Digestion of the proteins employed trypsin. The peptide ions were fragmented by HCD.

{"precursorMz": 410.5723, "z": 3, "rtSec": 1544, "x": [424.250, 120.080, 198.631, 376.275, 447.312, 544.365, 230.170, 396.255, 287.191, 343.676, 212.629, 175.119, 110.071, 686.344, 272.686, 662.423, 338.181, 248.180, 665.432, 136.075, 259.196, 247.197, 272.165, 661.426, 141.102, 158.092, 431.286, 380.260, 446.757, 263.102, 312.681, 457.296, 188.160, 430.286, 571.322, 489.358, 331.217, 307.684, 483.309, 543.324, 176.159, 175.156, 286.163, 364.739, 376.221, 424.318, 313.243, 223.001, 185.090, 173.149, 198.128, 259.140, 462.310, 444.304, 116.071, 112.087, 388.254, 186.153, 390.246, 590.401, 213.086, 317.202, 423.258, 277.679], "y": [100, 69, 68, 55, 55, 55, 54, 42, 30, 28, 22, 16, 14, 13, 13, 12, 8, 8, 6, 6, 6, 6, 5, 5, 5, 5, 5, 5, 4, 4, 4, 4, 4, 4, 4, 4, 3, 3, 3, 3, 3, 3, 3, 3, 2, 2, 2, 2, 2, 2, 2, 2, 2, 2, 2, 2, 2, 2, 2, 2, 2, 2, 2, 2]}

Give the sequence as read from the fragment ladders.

Precursor at m/z 410.5723 and 3+, hence neutral mass 1228.695 Da.

The y series is read from the C-terminus and starts from water plus a proton (19.018):
y1 376.275: +357.257 = K(+229.16)
y2 447.312: +71.037 = A
y3 544.365: +97.053 = P
Remainder from the last y ion to MH+: 685.34 = an open gap

We read the b series from the N-terminus, starting from a proton (1.007):
b1 287.191: +286.184 = G with the terminal +229.16
b2 424.250: +137.059 = H
b3 571.322: +147.072 = F
b4 686.344: +115.022 = D
End of the b ladder to MH+ - H2O: 525.35 = an open gap

Match: (tmt)-GHFDPAK(tmt), calculated mass 1228.697 Da.

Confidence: secure
Fragment annotation:
b2: 424.25
immonium F: 120.08
y1: 376.28
y2: 447.31
y3: 544.37
tag ion: 230.17
a2: 396.26
b1: 287.19
b4(2+): 343.68
b2(2+): 212.63
immonium H: 110.07
b4: 686.34
y3(2+): 272.69
a1: 259.20
FD internal: 263.10
y2-NH3: 430.29
b3: 571.32
a3: 543.32
b3(2+): 286.16
DP-CO internal: 185.09
DP internal: 213.09